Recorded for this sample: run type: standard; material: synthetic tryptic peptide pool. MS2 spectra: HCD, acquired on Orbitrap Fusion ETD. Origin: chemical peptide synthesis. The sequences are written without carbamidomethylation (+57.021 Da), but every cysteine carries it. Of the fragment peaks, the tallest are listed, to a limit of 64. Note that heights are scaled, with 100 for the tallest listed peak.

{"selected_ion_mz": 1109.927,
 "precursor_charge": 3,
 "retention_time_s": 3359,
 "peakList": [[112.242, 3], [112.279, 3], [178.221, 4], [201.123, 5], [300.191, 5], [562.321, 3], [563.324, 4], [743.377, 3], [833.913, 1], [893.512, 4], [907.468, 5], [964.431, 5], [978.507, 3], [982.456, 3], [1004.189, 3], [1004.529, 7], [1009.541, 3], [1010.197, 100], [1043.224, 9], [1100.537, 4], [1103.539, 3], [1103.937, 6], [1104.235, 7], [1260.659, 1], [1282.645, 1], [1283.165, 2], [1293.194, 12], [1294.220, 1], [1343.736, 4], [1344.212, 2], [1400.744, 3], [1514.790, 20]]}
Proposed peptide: SLVPMNTPICVVCEAPLALQLQPQASLHLK (confidence 60%)
Precursor neutral mass: 3326.759 Da
Assignments: 1010.197: y27 3+; 1514.790: y27 2+; 1293.194: y23 2+; 1043.224: y28 3+; 1104.235: precursor-NH3 3+; 300.191: b3; 201.123: b2; 1343.736: y24 2+; 893.512: y8; 743.377: b7; 1400.744: y25 2+